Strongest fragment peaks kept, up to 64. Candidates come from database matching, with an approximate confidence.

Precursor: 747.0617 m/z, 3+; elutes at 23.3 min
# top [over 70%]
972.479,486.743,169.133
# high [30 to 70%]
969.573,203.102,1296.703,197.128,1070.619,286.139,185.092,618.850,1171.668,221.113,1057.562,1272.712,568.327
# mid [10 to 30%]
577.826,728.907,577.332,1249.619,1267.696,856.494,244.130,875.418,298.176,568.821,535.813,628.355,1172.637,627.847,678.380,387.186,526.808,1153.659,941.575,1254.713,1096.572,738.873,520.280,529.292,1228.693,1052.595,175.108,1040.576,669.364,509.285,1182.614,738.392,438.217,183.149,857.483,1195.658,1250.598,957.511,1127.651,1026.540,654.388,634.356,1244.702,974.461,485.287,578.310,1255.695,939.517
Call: KSSTKPAAGGTAPLPPWKSPSSS (confidence 0.60)
Precursor neutral mass: 2238.163 Da
Annotation: 972.479: y_9, 486.743: y_9++, 286.139: b_3-NH3, 1057.562: b_12, 1267.696: b_14, 875.418: y_8, 387.186: b_4-NH3, 520.280: b_12-H2O++, 529.292: b_12++, 509.285: PPWK internal, 1182.614: y_11, 438.217: y_8++, 634.356: b_14++
Further peaks fit a co-eluting peptide: PVTVTRTTITTTTT (2+), giving 197.128: b_2, 221.113: y_2, 298.176: b_3, 654.388: b_6, 738.392: y_7, 856.494: b_8, 969.573: b_9, 1070.619: b_10, 1171.668: b_11, 1195.658: y_11, 1272.712: b_12, 1296.703: y_12

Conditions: Species: Homo sapiens. Recorded for this sample: material: blood serum; clinical group: healthy; extract: endogenous peptides (below 10 kDa ultrafiltrate, C18 desalted). Protease digestion: not performed. Analysis was carried out on Q Exactive HF.